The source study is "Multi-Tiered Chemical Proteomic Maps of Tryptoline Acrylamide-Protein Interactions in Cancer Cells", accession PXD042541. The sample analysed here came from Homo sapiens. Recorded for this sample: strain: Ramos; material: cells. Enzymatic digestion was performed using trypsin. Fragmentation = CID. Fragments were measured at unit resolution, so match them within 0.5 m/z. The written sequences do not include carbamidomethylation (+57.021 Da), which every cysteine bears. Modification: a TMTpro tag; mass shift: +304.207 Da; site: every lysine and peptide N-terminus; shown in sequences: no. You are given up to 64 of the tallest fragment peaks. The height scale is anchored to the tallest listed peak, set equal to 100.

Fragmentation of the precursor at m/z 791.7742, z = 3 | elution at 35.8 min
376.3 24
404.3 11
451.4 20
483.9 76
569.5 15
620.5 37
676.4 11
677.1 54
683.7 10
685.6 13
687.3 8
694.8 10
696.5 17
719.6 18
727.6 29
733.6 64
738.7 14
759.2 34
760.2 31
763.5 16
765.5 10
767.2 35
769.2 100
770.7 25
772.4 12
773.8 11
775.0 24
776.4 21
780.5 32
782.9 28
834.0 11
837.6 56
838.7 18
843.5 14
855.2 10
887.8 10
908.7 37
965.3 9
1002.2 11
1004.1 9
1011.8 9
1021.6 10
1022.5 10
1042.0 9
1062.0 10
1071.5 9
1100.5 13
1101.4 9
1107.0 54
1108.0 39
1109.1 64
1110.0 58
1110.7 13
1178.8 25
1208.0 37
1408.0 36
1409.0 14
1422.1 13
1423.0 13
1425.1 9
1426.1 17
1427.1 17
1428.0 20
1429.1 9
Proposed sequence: GKGDGSELLAGPGGPPAER (confident)
Mods: only the fixed ones; Elemental formula: C90[13C]14H171N25[15N]4O33; Theoretical neutral mass: 2372.2945 Da; Explained intensity: 40%; Cleavages seen: 10 of 18; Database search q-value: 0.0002; Source protein: Proline-rich protein 12 (PRR12, Q9ULL5); Protein's organism: Homo sapiens; Order not shown by the fragments: G1-D4, G5-S6, P15-E18
Peak annotations:
mz,ion
769.2,b10++
483.9,b4++
733.6,b9++
837.6,y9
677.1,b8++
620.5,b7++
908.7,y10
1408.0,y15
780.5,y8
838.7,y9 13C
763.5,y8-NH3
569.5,y5
1409.0,y15 13C
1100.5,b18++
1110.7,b6
1021.6,y11
683.7,y7